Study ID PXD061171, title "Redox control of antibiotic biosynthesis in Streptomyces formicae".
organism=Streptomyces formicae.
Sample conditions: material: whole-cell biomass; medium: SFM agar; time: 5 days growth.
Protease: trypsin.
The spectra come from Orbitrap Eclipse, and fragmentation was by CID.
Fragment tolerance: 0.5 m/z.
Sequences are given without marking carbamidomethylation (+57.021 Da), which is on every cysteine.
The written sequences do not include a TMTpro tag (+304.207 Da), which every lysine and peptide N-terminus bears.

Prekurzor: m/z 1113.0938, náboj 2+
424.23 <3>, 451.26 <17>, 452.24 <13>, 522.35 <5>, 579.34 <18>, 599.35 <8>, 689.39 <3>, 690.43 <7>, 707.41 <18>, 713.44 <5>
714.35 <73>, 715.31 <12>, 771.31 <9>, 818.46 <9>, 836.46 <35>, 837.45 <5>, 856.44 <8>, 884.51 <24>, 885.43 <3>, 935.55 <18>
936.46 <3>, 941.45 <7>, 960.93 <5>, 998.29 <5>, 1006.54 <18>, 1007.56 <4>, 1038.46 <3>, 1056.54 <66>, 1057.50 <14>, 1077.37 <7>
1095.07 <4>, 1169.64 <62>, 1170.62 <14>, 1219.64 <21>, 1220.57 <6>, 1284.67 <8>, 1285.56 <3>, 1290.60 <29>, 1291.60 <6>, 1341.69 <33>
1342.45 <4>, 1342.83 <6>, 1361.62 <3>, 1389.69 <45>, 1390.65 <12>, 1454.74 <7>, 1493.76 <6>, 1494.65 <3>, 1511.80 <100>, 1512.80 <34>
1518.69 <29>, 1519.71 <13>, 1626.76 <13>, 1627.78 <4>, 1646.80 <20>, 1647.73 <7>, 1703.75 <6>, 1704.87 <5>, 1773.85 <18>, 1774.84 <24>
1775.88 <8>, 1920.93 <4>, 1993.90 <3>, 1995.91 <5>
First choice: FFDGLGDYAVEQGAK
Certainty: 99%
Alternatives: none found
PTMs: only the fixed ones
Chemical formula: C90[13C]14H155N19[15N]4O30
Bond coverage: 14 of 14
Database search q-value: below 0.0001
Protein match: Aspartate--tRNA ligase (aspS, A0A291QBJ1)
Order not shown by the fragments: none
Annotation:
a1 424.23
y1 451.26
b1 452.24
y2 522.35
y3 579.34
b2 599.35
y4-H2O 689.39
y4-NH3 690.43
y4 707.41
b3 714.35
b3+i 715.31
b4 771.31
y5-H2O 818.46
y5 836.46
y5+i 837.45
a5 856.44
b5 884.51
b5+i 885.43
y6 935.55
y6+i 936.46
b6 941.45
y7 1006.54
y7+i 1007.56
b7-H2O 1038.46
b7 1056.54
b7+i 1057.50
y8 1169.64
y8+i 1170.62
b8 1219.64
b8+i 1220.57
y9 1284.67
y9+i 1285.56
b9 1290.60
b9+i 1291.60
y10 1341.69
a10 1361.62
b10 1389.69
b10+i 1390.65
y11 1454.74
y12-H2O 1493.76
y12-H2O+i 1494.65
y12 1511.80
y12+i 1512.80
b11 1518.69
b11+i 1519.71
y13 1626.76
y13+i 1627.78
b12 1646.80
b12+i 1647.73
b13 1703.75
b13+i 1704.87
y14 1773.85
b14 1774.84
b14+i 1775.88